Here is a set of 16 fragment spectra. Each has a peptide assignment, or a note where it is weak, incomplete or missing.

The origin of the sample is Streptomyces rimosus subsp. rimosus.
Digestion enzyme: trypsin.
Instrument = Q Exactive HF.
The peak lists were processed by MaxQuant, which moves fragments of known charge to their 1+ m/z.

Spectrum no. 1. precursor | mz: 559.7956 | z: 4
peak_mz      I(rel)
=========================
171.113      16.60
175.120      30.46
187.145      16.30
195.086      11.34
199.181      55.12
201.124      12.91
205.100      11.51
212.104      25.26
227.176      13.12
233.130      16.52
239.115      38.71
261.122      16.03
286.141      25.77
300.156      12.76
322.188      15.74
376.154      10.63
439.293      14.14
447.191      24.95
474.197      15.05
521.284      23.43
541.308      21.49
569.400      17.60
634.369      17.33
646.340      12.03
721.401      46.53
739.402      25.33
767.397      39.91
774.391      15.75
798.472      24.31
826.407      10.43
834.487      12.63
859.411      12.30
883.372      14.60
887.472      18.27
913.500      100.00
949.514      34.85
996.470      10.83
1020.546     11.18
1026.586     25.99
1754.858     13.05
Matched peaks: none
Leading candidate: unassigned
Precursor neutral mass: 2235.153 Da

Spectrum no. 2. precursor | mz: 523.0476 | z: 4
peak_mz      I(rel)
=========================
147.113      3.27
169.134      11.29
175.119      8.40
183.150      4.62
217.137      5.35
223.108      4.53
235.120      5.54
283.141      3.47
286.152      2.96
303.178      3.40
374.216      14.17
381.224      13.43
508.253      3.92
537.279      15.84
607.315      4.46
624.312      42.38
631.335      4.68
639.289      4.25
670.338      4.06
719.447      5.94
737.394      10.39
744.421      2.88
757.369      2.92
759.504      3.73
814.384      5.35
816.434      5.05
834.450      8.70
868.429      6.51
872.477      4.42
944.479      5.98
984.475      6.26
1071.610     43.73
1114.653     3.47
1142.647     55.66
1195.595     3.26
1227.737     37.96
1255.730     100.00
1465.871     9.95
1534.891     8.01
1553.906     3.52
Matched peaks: none
Leading candidate: no peptide assigned
Precursor neutral mass: 2088.161 Da

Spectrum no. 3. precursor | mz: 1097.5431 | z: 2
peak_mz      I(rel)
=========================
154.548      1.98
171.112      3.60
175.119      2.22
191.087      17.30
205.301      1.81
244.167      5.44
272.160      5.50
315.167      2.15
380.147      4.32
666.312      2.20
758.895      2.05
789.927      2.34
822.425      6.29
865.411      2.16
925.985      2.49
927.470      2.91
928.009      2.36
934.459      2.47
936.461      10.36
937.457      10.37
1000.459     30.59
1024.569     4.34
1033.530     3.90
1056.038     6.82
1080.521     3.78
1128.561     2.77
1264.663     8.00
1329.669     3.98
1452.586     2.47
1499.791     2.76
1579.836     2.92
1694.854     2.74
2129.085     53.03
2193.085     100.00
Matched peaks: none
Leading candidate: not identified
Precursor neutral mass: 2193.072 Da

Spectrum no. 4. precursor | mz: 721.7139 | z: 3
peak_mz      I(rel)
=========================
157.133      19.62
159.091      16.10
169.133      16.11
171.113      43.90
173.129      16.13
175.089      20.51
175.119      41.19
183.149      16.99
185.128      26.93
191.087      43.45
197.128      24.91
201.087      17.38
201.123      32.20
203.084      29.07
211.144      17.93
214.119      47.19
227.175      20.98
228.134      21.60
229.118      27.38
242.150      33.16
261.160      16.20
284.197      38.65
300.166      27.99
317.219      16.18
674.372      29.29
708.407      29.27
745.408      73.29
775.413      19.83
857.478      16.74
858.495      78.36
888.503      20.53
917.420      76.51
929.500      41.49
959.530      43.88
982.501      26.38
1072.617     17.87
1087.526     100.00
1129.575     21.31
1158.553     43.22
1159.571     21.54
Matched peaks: none
Leading candidate: none found
Precursor neutral mass: 2162.120 Da

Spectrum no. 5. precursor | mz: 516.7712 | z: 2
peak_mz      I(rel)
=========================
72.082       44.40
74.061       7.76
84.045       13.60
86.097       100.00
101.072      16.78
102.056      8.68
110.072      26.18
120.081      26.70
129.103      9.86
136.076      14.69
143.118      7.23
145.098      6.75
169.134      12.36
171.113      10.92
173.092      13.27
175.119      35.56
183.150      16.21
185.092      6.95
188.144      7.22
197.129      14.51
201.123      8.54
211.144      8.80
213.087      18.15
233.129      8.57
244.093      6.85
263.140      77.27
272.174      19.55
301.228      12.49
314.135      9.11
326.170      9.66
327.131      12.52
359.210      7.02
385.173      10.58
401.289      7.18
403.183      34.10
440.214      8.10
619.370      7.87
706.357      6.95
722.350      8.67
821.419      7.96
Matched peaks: none
Leading candidate: unknown
Precursor neutral mass: 1031.528 Da

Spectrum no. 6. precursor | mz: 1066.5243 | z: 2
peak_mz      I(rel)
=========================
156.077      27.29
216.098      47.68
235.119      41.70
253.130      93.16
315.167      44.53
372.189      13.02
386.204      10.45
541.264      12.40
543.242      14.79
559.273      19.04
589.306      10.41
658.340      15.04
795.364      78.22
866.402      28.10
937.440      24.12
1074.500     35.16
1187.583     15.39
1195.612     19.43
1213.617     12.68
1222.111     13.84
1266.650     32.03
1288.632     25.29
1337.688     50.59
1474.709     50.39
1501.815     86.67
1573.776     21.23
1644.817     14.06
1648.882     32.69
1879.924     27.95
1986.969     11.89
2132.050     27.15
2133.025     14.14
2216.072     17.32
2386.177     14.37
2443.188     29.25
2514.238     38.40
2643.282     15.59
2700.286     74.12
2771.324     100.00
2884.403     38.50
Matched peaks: none
Leading candidate: no peptide assigned
Precursor neutral mass: 2131.034 Da

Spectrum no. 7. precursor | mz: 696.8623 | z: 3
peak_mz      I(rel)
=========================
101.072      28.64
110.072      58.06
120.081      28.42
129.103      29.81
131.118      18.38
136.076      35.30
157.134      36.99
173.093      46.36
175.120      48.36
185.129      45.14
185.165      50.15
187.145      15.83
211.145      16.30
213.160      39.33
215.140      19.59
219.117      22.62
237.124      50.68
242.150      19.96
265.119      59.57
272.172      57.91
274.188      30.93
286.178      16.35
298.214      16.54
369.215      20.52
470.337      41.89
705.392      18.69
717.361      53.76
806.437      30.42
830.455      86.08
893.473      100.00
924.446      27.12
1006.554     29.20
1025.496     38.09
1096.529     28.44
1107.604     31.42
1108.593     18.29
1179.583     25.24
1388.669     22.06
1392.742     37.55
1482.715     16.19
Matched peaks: none
Leading candidate: not identified
Precursor neutral mass: 2087.565 Da

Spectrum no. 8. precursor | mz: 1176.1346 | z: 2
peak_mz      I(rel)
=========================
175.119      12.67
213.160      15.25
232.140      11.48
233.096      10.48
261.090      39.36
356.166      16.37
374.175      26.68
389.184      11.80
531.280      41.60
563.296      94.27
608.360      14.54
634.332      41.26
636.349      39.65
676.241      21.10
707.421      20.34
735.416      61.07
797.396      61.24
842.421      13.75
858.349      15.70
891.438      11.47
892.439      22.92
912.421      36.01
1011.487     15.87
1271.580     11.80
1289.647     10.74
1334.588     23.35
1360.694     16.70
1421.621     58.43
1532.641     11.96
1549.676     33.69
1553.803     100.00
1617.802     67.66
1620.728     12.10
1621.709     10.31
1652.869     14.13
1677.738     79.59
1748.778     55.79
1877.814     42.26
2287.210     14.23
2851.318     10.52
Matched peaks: none
Leading candidate: unidentified
Precursor neutral mass: 2350.255 Da

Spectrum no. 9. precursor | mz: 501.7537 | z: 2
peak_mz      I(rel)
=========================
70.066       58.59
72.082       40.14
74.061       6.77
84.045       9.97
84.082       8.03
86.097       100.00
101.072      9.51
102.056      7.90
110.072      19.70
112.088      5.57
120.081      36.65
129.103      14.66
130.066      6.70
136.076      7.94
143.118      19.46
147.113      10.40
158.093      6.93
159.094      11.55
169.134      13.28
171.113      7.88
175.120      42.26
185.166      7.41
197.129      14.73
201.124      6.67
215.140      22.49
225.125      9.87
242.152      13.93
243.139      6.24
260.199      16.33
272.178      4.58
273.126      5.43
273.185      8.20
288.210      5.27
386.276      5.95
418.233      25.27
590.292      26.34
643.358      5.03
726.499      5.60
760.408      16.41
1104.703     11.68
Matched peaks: none
Leading candidate: unknown
Precursor neutral mass: 1001.493 Da

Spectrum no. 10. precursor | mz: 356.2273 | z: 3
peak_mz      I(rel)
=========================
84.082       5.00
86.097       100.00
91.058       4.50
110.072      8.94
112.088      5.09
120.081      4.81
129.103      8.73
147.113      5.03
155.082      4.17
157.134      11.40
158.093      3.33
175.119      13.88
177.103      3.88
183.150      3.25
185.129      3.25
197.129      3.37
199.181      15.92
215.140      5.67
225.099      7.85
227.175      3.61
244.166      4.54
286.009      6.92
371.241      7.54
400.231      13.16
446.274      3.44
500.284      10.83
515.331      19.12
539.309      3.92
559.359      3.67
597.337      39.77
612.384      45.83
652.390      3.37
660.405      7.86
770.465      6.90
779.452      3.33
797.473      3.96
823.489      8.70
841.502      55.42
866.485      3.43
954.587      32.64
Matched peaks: none
Leading candidate: not identified
Precursor neutral mass: 1065.660 Da

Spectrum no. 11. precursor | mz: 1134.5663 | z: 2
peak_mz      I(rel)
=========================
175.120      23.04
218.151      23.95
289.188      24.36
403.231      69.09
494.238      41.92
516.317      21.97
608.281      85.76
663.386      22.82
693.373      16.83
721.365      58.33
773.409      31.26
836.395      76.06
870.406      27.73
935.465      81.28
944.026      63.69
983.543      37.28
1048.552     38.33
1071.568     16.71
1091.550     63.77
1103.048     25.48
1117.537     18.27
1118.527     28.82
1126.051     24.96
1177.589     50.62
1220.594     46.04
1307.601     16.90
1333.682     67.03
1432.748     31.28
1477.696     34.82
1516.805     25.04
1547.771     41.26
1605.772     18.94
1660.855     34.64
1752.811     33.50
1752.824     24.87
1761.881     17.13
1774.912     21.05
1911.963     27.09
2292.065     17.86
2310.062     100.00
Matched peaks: none
Leading candidate: unassigned
Precursor neutral mass: 2267.118 Da

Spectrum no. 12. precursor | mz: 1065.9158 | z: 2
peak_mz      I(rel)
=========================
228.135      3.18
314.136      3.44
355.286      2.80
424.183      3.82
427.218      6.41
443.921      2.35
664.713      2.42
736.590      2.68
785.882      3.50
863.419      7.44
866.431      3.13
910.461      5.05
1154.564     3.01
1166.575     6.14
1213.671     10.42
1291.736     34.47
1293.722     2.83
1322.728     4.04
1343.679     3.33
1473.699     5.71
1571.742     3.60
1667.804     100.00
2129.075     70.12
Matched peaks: none
Leading candidate: not identified
Precursor neutral mass: 2129.817 Da

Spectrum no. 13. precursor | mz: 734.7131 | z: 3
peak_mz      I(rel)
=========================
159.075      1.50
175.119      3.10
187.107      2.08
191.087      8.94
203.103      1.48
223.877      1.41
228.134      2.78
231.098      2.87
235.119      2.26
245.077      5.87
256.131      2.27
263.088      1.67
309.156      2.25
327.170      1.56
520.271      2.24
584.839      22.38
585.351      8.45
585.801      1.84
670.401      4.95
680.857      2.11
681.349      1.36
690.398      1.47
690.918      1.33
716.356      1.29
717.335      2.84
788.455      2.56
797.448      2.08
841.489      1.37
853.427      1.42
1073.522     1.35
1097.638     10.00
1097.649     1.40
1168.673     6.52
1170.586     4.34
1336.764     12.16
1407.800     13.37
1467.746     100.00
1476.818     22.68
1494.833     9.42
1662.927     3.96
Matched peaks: none
Leading candidate: unknown
Precursor neutral mass: 2201.117 Da

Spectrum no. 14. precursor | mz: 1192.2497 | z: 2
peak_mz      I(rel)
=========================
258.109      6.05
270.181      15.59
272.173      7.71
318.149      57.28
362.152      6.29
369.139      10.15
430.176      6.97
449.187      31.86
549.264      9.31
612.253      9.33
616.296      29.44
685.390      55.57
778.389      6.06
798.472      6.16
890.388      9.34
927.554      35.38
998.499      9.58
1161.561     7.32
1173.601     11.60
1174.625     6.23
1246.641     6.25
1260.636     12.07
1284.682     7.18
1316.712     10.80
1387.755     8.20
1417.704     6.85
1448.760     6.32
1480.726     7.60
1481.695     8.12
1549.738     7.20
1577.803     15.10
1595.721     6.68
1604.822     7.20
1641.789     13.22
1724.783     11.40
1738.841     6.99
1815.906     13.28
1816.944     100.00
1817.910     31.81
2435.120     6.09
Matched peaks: none
Leading candidate: no peptide assigned
Precursor neutral mass: 2382.485 Da

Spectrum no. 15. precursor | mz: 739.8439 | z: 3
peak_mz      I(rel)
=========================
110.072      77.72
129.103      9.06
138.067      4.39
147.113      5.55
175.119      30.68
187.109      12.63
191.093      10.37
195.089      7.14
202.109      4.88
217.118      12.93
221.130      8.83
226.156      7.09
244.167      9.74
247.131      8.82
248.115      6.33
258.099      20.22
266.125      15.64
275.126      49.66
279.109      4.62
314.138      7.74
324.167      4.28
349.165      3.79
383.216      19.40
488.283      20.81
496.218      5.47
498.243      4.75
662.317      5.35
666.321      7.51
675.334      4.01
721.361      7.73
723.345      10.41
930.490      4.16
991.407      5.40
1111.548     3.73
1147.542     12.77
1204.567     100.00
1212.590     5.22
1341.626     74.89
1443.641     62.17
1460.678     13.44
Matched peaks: none
Leading candidate: no peptide assigned
Precursor neutral mass: 2216.510 Da

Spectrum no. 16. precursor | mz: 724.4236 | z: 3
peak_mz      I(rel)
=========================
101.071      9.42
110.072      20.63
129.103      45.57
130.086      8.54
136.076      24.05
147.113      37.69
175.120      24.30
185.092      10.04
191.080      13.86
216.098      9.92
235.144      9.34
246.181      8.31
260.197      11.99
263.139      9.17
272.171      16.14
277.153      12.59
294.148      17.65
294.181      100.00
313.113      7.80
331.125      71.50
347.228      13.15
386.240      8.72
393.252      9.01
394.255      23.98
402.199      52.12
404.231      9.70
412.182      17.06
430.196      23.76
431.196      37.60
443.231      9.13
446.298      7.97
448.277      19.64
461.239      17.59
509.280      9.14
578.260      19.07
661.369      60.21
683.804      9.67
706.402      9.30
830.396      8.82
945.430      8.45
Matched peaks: none
Leading candidate: unidentified
Precursor neutral mass: 2170.249 Da